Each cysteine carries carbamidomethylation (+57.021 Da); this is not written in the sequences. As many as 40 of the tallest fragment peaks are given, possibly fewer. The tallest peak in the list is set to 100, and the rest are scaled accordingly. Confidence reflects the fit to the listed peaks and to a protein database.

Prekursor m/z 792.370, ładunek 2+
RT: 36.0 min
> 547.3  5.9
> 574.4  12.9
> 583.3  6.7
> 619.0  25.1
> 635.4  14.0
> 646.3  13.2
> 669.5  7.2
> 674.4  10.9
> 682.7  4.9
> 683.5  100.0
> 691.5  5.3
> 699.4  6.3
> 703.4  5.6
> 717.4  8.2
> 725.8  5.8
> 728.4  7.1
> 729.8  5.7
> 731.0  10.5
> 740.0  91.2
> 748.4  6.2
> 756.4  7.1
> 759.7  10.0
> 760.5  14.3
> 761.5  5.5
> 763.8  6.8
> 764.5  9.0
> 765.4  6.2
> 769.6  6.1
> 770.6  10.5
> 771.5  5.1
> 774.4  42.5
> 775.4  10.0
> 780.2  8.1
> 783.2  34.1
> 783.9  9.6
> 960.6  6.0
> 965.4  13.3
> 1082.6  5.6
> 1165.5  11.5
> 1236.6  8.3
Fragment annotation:
ion	m/z
b5	574.4
b8 +YDI	965.4
b10 +SL	1165.5
b10²⁺	583.3
b11 +A	1236.6
b11²⁺	619.0
b12²⁺ +E	683.5
b13²⁺ +L	740.0
prec-H2O²⁺	783.2
Putative peptide: HPSHDYDISLAELS
Conf.: 0.90
Modified residues: none; Formula: C69H102N18O25; Calculated mass: 1582.7264 Da; Explained intensity: 52%; Backbone bonds with an ion: 6 of 13; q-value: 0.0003; Peptide ends: one end was not made by the enzyme

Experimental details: Sample conditions: run type: standard; material: synthetic tryptic peptide pool. Peptides were fragmented with CID and the spectra were recorded on Orbitrap Fusion ETD. The fragment scans are low resolution (about ±0.5 m/z). These are synthetic peptides, not a digest.